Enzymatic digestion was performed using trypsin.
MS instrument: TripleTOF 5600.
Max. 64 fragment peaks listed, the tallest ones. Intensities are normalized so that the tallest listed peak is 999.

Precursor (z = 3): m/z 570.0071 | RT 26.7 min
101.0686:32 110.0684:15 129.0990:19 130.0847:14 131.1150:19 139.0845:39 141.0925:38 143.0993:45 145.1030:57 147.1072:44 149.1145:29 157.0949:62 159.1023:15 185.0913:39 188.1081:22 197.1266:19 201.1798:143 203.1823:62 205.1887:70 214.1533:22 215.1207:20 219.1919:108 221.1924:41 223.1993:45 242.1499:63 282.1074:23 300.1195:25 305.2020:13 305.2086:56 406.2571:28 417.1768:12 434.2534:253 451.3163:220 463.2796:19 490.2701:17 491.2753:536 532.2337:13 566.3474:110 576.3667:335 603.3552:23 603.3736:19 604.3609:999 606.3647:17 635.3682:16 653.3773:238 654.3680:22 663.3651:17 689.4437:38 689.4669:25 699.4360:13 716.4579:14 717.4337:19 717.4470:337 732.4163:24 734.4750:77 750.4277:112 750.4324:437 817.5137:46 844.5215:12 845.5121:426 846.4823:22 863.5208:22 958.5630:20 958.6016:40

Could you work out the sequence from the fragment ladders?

Precursor neutral mass is 1706.999 Da (m/z 570.0071, charge state 3+).

y series, read from the C-terminus, starting from water plus a proton (19.018):
y1 451.3163: +432.2985 = K(+304.21)
y2 566.3474: +115.0311 = D
y3 653.3773: +87.0299 = S
y4 750.4277: +97.0504 = P
y5 863.5208: +113.0931 = L/I
From the final y ion to the whole peptide (MH+): 844.49 = residues left unassigned

The b-ion series, read from the N-terminus, with a start of 1.007 (one proton):
b1 434.2534: +433.2461 = E with the terminal +304.21
b2 491.2753: +57.0219 = G
b3 604.3609: +113.0856 = L/I
b4 717.4470: +113.0861 = L/I
b5 845.5121: +128.0651 = Q
b6 958.6016: +113.0895 = L/I

The matched peptide reads [iTRAQ8plex]-EGLLQLPSDK[iTRAQ8plex] and has a calculated mass of 1707.003 Da. These steps cannot tell L from I.

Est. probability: 0.99
Peaks accounted for:
  185.0913 int. PS
  214.1533 int. LQ-CO
  242.1499 int. LQ
  282.1074 int. PSD-H2O
  300.1195 int. PSD
  406.2571 a1
  434.2534 b1
  451.3163 y1
  463.2796 a2
  491.2753 b2
  566.3474 y2
  576.3667 a3
  604.3609 b3
  635.3682 y3-H2O
  653.3773 y3
  699.4360 b4-H2O
  717.4470 b4
  732.4163 y4-H2O
  750.4277 y4
  817.5137 a5
  845.5121 b5
  846.4823 y5-NH3
  863.5208 y5
  958.6016 b6